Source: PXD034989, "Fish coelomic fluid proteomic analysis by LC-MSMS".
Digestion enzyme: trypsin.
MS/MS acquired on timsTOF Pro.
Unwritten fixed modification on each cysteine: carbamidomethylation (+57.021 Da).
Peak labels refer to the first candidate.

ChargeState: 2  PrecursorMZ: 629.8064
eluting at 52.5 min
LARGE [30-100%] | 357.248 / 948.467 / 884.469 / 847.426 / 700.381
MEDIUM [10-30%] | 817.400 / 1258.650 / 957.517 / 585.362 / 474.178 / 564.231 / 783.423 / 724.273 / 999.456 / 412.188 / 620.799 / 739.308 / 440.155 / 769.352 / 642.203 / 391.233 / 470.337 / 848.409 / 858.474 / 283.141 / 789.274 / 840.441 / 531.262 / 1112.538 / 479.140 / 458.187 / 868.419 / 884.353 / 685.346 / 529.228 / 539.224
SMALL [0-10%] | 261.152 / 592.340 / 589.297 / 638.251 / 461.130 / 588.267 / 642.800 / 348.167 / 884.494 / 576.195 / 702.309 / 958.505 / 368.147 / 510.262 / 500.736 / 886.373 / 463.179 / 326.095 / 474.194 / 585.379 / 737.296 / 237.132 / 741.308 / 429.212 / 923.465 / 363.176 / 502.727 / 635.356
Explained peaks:
y3 +PLK: 357.248
y4 +I: 470.337
y5 +D: 585.362
y6 +D: 700.381
y7 +M[Oxidation]: 847.426
y8 +T: 948.467
b3 +FYT: 412.188
b6 +M[Oxidation]DD: 789.274
y7-CH4SO: 783.423
y8-CH4SO: 884.469
b7-H2O: 884.353
a2: 283.141
prec-H2O(2+): 620.799
Rank 1: FYTM[Oxidation]DDIPLK (99%)
Chemical formula: C58H87N11O18S
Monoisotopic mass: 1257.5951 Da
Bond coverage: 6 of 9
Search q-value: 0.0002
Measured neutral mass: 1257.598 Da
Residues the ladder does not order: F1-Y2, P8-K10